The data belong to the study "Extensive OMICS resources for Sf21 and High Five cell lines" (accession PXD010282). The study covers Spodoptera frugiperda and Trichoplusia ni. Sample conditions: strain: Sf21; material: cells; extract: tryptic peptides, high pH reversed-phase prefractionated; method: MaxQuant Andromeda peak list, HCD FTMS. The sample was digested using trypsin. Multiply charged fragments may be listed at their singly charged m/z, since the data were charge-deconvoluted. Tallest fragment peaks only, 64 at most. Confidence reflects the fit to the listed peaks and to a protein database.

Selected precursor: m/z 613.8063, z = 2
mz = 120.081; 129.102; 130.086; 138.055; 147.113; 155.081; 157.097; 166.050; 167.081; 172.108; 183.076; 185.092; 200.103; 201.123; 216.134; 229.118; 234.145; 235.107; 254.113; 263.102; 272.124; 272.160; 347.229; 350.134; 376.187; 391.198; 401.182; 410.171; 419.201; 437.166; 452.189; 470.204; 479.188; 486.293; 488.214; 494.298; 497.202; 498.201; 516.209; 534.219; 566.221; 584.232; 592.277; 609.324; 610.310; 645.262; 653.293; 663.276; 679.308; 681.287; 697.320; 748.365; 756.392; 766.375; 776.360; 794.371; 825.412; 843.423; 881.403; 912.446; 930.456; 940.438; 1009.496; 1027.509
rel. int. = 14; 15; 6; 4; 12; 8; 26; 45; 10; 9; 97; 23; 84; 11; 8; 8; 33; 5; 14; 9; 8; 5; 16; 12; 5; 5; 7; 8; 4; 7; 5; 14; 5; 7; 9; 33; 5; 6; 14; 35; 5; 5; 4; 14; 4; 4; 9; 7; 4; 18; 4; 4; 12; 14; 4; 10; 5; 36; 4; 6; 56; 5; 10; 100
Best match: AQPSSFDFLSK, 0.99
Formula: C56H83N13O18 | Calculated monoisotopic mass: 1225.5979 Da | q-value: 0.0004 | Neutral mass: 1225.598 Da
Interpreted peaks: {"F immonium": 120.081, "y1-H2O": 129.102, "y1-NH3": 130.086, "y1": 147.113, "int(PS-CO)": 157.097, "int(PS-H2O)": 167.081, "a2": 172.108, "b2-NH3": 183.076, "int(PS)": 185.092, "b2": 200.103, "int(LS)": 201.123, "y2-H2O": 216.134, "y2": 234.145, "int(SF)": 235.107, "int(PSS-H2O)": 254.113, "int(FD)": 263.102, "int(PSS)": 272.124, "y3": 347.229, "int(SFD)": 350.134, "int(DFL)": 376.187, "int(FDF)": 410.171, "int(SSFD)": 437.166, "y4": 494.298, "int(SFDF)": 497.202, "int(PSSFD)": 534.219, "y5": 609.324, "int(PSSFDF)": 681.287, "y6": 756.392, "y7-H2O": 825.412, "y7": 843.423, "y8-H2O": 912.446, "y8": 930.456, "y9-H2O": 1009.496, "y9": 1027.509}